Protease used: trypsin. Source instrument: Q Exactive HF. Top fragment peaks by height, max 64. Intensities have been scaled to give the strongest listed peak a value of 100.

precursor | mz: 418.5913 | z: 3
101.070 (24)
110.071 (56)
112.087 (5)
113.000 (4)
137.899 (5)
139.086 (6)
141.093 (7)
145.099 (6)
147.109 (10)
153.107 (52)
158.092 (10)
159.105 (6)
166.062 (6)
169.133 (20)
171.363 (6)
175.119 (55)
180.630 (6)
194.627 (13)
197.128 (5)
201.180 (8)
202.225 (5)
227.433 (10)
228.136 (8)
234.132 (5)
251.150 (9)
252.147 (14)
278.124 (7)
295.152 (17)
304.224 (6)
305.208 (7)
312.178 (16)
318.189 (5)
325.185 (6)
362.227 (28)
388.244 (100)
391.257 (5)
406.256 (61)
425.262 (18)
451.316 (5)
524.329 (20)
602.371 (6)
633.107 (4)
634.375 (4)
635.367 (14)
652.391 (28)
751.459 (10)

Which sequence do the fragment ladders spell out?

The precursor m/z of 418.5913 at charge 3+ translates to a neutral mass of 1252.752 Da.

In the y series, reading runs from the C-terminus and begins at water plus a proton (19.018):
y1 175.119: +156.101 = R
y2 312.178: +137.059 = H
y3 425.262: +113.084 = L/I
y4 524.329: +99.067 = V
y5 652.391: +128.062 = Q
y6 751.459: +99.068 = V
Remaining mass between the last y ion and MH+: 502.30 = a gap, perhaps P + T, after taking off the terminal +304.21

Sequence with mass gaps: <502.30>VQVLHR. Read L as L or I.

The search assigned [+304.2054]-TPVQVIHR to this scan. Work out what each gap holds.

- [+304.2054]-TP: calculated 502.306, observed 502.30
The whole peptide comes to 1252.756 Da, against 1252.752 measured.

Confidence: high
Peak identities:
101.070	Imm-Q
110.071	Imm-H
112.087	Imm-R-NH3
158.092	y1-NH3+
169.133	internal PV-CO
175.119	y1+
197.128	internal PV
228.136	internal VQ
251.150	internal IH
295.152	y2-NH3+
312.178	y2+
318.189	y5-NH3++
325.185	internal PVQ
406.256	b1+
425.262	y3+
524.329	y4+
635.367	y5-NH3+
652.391	y5+
751.459	y6+